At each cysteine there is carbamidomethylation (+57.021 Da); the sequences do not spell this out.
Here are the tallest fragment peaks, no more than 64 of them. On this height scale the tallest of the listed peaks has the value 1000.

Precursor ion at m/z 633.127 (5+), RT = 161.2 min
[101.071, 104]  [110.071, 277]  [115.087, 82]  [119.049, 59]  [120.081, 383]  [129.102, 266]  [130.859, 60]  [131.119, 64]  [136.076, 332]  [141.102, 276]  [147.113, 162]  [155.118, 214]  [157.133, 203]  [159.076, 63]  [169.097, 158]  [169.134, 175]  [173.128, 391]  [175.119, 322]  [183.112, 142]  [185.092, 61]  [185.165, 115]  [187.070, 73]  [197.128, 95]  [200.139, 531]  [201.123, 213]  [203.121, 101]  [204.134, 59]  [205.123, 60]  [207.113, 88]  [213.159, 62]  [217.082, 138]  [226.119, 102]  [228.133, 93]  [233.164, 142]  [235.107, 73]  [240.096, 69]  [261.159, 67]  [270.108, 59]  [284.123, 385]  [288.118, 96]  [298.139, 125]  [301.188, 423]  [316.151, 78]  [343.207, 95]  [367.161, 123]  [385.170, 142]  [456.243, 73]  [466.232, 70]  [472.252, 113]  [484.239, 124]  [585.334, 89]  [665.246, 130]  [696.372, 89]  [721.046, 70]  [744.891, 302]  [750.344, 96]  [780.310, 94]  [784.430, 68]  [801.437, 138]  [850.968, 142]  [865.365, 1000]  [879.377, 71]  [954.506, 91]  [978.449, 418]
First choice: SLDRYDDLPADTVVLPSHGRPFVGLHER
P(correct): 0.90
Could also be: n/a
Mods: none
Calculated mass: 3160.6054 Da
Explained intensity: 62%
Bond coverage: 12 of 27
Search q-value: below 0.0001
Species: Bordetella bronchiseptica
Measured neutral mass: 3160.599 Da
Peaks accounted for: {"865.365": "b7", "978.449": "b8", "173.128": "a2", "284.123": "internal PAD", "120.081": "imm. F", "136.076": "imm. Y", "175.119": "y1", "744.891": "y13++", "110.071": "imm. H", "141.102": "internal PA-CO", "201.123": "b2", "169.097": "internal PA", "850.968": "y15++", "385.170": "internal PADT", "183.112": "b2-H2O", "217.082": "internal DT", "801.437": "y14++", "298.139": "b3-H2O", "484.239": "internal PADTV", "367.161": "b6-NH3++", "185.165": "internal VL-CO", "472.252": "b4", "288.118": "internal ADT", "750.344": "b6", "954.506": "y8", "696.372": "y12++", "316.151": "b3", "187.070": "internal AD", "159.076": "internal AD-CO", "213.159": "internal VL", "185.092": "internal PS", "270.108": "internal ADT-H2O"}

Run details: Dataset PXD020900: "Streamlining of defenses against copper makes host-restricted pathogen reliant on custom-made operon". Sample species: Bordetella bronchiseptica. Recorded for this sample: material: cells; medium: Stainer-Scholte medium. Digestion of the proteins employed trypsin. Run on Q Exactive.